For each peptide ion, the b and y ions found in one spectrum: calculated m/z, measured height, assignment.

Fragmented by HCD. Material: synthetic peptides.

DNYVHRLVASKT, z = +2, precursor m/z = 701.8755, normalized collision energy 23
#1 120.066|8 (y(1))
#2 230.077|35 (b(2))
#3 248.160|51 (y(2))
#4 335.193|72 (y(3))
#5 393.140|63 (b(3))
#6 406.230|119 (y(4))
#7 449.730|10 (b(7)^2)
#8 456.275|17 (y(8)^2)
#9 492.209|18 (b(4))
#10 499.264|31 (b(8)^2)
#11 505.298|27 (y(5))
#12 505.809|24 (y(9)^2)
#13 534.783|32 (b(9)^2)
#14 578.299|59 (b(10)^2)
#15 587.341|39 (y(10)^2)
#16 618.382|15 (y(6))
#17 629.268|27 (b(5))
#18 642.346|999 (b(11)^2)
#19 644.362|238 (y(11)^2)
#20 774.483|36 (y(7))
#21 785.369|23 (b(6))
#22 898.453|25 (b(7))
#23 911.542|63 (y(8))
#24 997.521|121 (b(8))
#25 1010.611|20 (y(9))
#26 1068.558|91 (b(9))
#27 1155.591|34 (b(10))

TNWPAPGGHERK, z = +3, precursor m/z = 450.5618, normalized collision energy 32
#1 147.113|22 (y(1))
#2 216.098|301 (b(2))
#3 285.161|12 (y(4)^2)
#4 303.214|35 (y(2))
#5 313.672|22 (y(5)^2)
#6 342.183|55 (y(6)^2)
#7 390.709|999 (y(7)^2)
#8 402.177|26 (b(3))
#9 426.228|164 (y(8)^2)
#10 432.257|24 (y(3))
#11 474.754|230 (y(9)^2)
#12 567.794|57 (y(10)^2)
#13 602.286|5 (b(11)^2)
#14 624.815|2 (y(11)^2)
#15 626.337|31 (y(5))
#16 683.358|92 (y(6))
#17 780.411|311 (y(7))
#18 851.448|63 (y(8))
#19 948.501|41 (y(9))

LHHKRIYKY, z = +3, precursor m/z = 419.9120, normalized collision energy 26
#1 182.081|144 (y(1))
#2 251.150|343 (b(2))
#3 310.176|21 (y(2))
#4 371.716|32 (y(5)^2)
#5 388.209|41 (b(3))
#6 435.763|86 (y(6)^2)
#7 474.780|28 (b(7)^2)
#8 504.293|999 (y(7)^2)
#9 538.827|200 (b(8)^2)
#10 572.822|386 (y(8)^2)
#11 870.520|33 (y(6))

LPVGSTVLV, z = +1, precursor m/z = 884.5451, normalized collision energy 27
#1 211.144|64 (b(2))
#2 231.170|27 (y(2))
#3 310.213|59 (b(3))
#4 330.239|11 (y(3))
#5 367.234|81 (b(4))
#6 431.286|8 (y(4))
#7 454.266|121 (b(5))
#8 518.318|9 (y(5))
#9 555.314|237 (b(6))
#10 575.340|50 (y(6))
#11 654.382|999 (b(7))
#12 674.408|21 (y(7))
#13 767.466|609 (b(8))
#14 771.461|153 (y(8))

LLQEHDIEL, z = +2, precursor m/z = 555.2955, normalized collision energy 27
#1 132.102|573 (y(1))
#2 227.175|425 (b(2))
#3 261.145|142 (y(2))
#4 355.234|60 (b(3))
#5 368.685|173 (b(6)^2)
#6 374.229|9 (y(3))
#7 425.227|81 (b(7)^2)
#8 442.211|40 (y(7)^2)
#9 484.277|17 (b(4))
#10 489.748|337 (b(8)^2)
#11 498.753|48 (y(8)^2)
#12 621.336|77 (b(5))
#13 626.314|113 (y(5))
#14 736.362|639 (b(6))
#15 755.357|102 (y(6))
#16 849.446|840 (b(7))
#17 883.416|562 (y(7))
#18 978.489|999 (b(8))
#19 996.500|217 (y(8))

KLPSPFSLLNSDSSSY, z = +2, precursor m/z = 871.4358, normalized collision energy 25
#1 182.081|408 (y(1))
#2 242.186|404 (b(2))
#3 269.113|999 (y(2))
#4 339.239|36 (b(3))
#5 356.145|215 (y(3))
#6 426.271|469 (b(4))
#7 443.177|120 (y(4))
#8 492.300|38 (b(9)^2)
#9 549.321|40 (b(10)^2)
#10 558.204|69 (y(5))
#11 592.837|80 (b(11)^2)
#12 645.236|177 (y(6))
#13 650.351|253 (b(12)^2)
#14 670.392|242 (b(6))
#15 693.867|263 (b(13)^2)
#16 737.383|136 (b(14)^2)
#17 757.424|178 (b(7))
#18 759.279|286 (y(7))
#19 780.899|200 (b(15)^2)
#20 870.508|531 (b(8))
#21 872.363|227 (y(8))
#22 983.592|851 (b(9))
#23 985.447|62 (y(9))
#24 1072.479|80 (y(10))
#25 1097.635|460 (b(10))
#26 1184.667|200 (b(11))
#27 1299.694|386 (b(12))
#28 1316.600|320 (y(12))
#29 1386.726|395 (b(13))
#30 1473.758|372 (b(14))
#31 1500.685|329 (y(14))
#32 1560.790|55 (b(15))

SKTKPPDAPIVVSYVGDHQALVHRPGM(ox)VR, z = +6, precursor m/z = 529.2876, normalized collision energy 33
#1 175.119|100 (y(1))
#2 216.134|54 (b(2))
#3 317.182|39 (b(3))
#4 434.732|60 (y(7)^2)
#5 461.753|18 (b(9)^2)
#6 472.926|275 (y(12)^3)
#7 478.244|20 (y(4))
#8 484.266|83 (y(8)^2)
#9 518.295|38 (b(10)^2)
#10 530.276|999 (y(14)^3)
#11 540.808|44 (y(9)^2)
#12 563.298|822 (y(15)^3)
#13 567.830|549 (b(11)^2)
#14 575.297|45 (y(5))
#15 576.327|192 (y(10)^2)
#16 617.364|129 (b(12)^2)
#17 617.653|277 (y(16)^3)
#18 640.356|201 (y(11)^2)
#19 646.664|524 (y(17)^3)
#20 660.880|68 (b(13)^2)
#21 679.686|51 (y(18)^3)
#22 708.886|191 (y(12)^2)
#23 766.399|42 (y(13)^2)
#24 794.910|254 (y(14)^2)
#25 825.446|39 (b(8))
#26 844.444|120 (y(15)^2)
#27 1035.583|36 (b(10))

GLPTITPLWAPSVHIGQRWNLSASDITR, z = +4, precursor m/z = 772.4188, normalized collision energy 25
#1 171.113|136 (b(2))
#2 175.119|13 (y(1))
#3 268.166|26 (b(3))
#4 369.213|73 (b(4))
#5 389.251|55 (y(3))
#6 482.297|67 (b(5))
#7 583.345|65 (b(6))
#8 585.308|57 (y(15)^3)
#9 618.331|13 (y(16)^3)
#10 647.341|8 (y(17)^3)
#11 679.692|172 (y(18)^3)
#12 703.371|106 (y(19)^3)
#13 704.390|40 (b(19)^3)
#14 735.909|9 (b(14)^2)
#15 749.379|21 (y(7))
#16 752.387|138 (y(13)^2)
#17 765.398|148 (y(20)^3)
#18 803.092|48 (y(21)^3)
#19 808.929|80 (y(14)^2)
#20 835.443|999 (y(22)^3)
#21 862.463|20 (y(8))
#22 869.126|601 (y(23)^3)
#23 877.458|122 (y(15)^2)
#24 906.821|78 (y(24)^3)
#25 926.992|10 (y(16)^2)
#26 940.503|43 (y(25)^3)
#27 970.508|38 (y(17)^2)
#28 971.519|26 (b(27)^3)
#29 972.854|108 (y(26)^3)
#30 1019.035|583 (y(18)^2)
#31 1054.553|215 (y(19)^2)
#32 1056.081|45 (b(19)^2)
#33 1147.593|173 (y(20)^2)
#34 1204.135|30 (y(21)^2)
#35 1252.661|115 (y(22)^2)
#36 1303.185|13 (y(23)^2)

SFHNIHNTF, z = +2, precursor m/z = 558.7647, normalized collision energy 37
#1 166.086|768 (y(1))
#2 235.108|205 (b(2))
#3 267.134|559 (y(2))
#4 368.680|776 (b(6)^2)
#5 372.167|819 (b(3))
#6 425.701|613 (b(7)^2)
#7 486.210|999 (b(4))
#8 518.236|417 (y(4))
#9 599.294|799 (b(5))
#10 736.353|366 (b(6))
#11 745.363|240 (y(6))
#12 882.422|211 (y(7))

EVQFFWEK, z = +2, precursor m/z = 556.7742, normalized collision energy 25
#1 147.113|148 (y(1))
#2 229.118|190 (b(2))
#3 276.155|191 (y(2))
#4 305.155|30 (y(4)^2)
#5 357.177|84 (b(3))
#6 378.689|12 (y(5)^2)
#7 442.719|169 (y(6)^2)
#8 462.235|516 (y(3))
#9 492.253|38 (y(7)^2)
#10 504.245|20 (b(4))
#11 609.303|736 (y(4))
#12 651.314|10 (b(5))
#13 756.372|999 (y(5))
#14 837.393|5 (b(6))
#15 884.430|636 (y(6))
#16 966.436|5 (b(7))
#17 983.499|14 (y(7))

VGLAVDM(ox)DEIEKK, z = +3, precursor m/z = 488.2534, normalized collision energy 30
#1 147.113|367 (y(1))
#2 157.097|239 (b(2))
#3 270.181|103 (b(3))
#4 275.208|194 (y(2))
#5 341.218|77 (b(4))
#6 404.250|81 (y(3))
#7 454.723|92 (y(7)^2)
#8 512.237|321 (y(8)^2)
#9 517.334|73 (y(4))
#10 561.771|473 (y(9)^2)
#11 597.290|799 (y(10)^2)
#12 653.832|296 (y(11)^2)
#13 682.342|999 (y(12)^2)
#14 761.404|145 (y(6))
#15 908.439|67 (y(7))
#16 1023.466|375 (y(8))
#17 1122.535|103 (y(9))
#18 1193.572|64 (y(10))